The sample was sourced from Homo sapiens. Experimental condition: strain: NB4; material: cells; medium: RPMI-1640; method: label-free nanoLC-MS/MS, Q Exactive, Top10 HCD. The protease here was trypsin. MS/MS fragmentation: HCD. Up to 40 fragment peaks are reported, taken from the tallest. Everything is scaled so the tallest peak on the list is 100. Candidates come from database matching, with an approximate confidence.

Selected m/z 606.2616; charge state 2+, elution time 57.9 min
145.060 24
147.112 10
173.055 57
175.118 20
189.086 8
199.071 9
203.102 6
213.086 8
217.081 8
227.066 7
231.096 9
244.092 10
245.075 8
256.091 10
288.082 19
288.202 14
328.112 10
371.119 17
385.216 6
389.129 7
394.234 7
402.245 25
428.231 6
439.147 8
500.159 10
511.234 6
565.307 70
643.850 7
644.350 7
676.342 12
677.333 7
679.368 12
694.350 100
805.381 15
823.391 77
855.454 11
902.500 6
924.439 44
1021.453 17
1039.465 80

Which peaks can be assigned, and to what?
y(1) (175.118), y(2) (288.202), y(3) (402.245), y(4) (565.307), y(5) (694.350), y(6) (823.391), y(7) (924.439), y(8) (1039.465), b(1) (173.055), b(2) (288.082), b(3) (389.129), y(3)-NH3 (385.216), y(5)-H2O (676.342), y(6)-H2O (805.381), y(8)-H2O (1021.453), y(8)-H2O^2 (511.234), b(3)-H2O (371.119), b(4)-H2O (500.159), a(1) (145.060), internal-DT-CO (189.086), internal-DT-H2O (199.071), internal-TE-CO (203.102), internal-TE-H2O (213.086), internal-DT (217.081), internal-TE (231.096)

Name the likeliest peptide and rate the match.
[+43.0058]-EDTEEYNLR
Probability: 0.99

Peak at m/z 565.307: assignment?
m/z 565.307 is labelled y(4), which refers to the last 4 residues (YNLR), charge 1+.